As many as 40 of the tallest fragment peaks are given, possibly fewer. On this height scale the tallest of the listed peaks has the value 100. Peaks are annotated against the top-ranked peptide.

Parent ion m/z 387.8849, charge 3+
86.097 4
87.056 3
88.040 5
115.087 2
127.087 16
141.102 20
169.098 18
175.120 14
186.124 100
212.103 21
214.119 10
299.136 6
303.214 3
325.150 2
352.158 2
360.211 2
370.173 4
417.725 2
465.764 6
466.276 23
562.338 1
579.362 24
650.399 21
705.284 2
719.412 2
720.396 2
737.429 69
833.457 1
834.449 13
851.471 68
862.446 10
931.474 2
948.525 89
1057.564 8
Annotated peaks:
175.120  y(1)
303.214  y(2)
466.276  y(3)
579.362  y(4)
650.399  y(5)
737.429  y(6)
851.471  y(7)
948.525  y(8)
214.119  b(2)
562.338  y(4)-NH3
360.211  y(6)-H2O^2
833.457  y(7)-H2O
834.449  y(7)-NH3
417.725  y(7)-NH3^2
465.764  y(8)-H2O^2
87.056  a(1)
186.124  a(2)
212.103  int. PN
299.136  int. PNS
370.173  int. PNSA
86.097  imm. L/I
Potential peptides: {"NVPNSAIYKR": "almost certain"}
Modifications: none; Elemental formula: C51H84N16O15; Monoisotopic mass: 1160.6302 Da; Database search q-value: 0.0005; From protein: Protein polybromo-1 (PBRM1, Q86U86); Residues: 463-472; Taxon: Homo sapiens; Precursor neutral mass: 1160.633 Da; Stretches of unproven order: N1-V2

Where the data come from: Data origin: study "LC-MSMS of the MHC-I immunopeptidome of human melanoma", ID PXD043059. Source organism: Homo sapiens. Recorded for this sample: extract: MHC class I immunoprecipitated peptides. A protease was not used on the sample before the peptides were measured. Source instrument: orbitrap.